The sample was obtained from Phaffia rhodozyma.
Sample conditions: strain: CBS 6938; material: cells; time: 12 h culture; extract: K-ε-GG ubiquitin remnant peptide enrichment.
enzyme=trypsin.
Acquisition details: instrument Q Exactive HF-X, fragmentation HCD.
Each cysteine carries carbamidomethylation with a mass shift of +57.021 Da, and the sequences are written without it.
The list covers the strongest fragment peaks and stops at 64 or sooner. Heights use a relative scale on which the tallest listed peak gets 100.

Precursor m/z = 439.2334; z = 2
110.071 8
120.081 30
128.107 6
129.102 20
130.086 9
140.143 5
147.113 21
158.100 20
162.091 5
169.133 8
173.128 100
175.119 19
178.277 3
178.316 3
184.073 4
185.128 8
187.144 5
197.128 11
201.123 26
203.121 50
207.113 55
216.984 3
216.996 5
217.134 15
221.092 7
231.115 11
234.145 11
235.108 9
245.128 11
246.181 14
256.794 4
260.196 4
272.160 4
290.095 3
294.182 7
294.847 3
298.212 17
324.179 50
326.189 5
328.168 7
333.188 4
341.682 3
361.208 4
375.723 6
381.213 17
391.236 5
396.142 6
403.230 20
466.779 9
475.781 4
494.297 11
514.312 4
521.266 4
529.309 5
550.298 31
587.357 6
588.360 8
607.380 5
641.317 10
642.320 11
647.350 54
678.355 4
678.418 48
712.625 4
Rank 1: MVPFLDR, probability 90%
PTMs: none; Mass error: -0.6 ppm; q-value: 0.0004; Taxon: Phaffia rhodozyma; Measured neutral mass: 876.452 Da; Order not shown by the fragments: M1-V2, L5-D6
What each peak is: immonium F at 120.081; y1 at 175.119; a2 at 203.121; b2 at 231.115; y5++ at 324.179; b3 at 328.168; y3 at 403.230; y4 at 550.298; y5 at 647.350
Probably co-isolated: TVALLFSK, 2+, precursor 439.77. Ions: y1 at 147.113; b2 at 201.123; y2 at 234.145; b3 at 272.160; y3 at 381.213; y4 at 494.297; y5 at 607.380; y6 at 678.418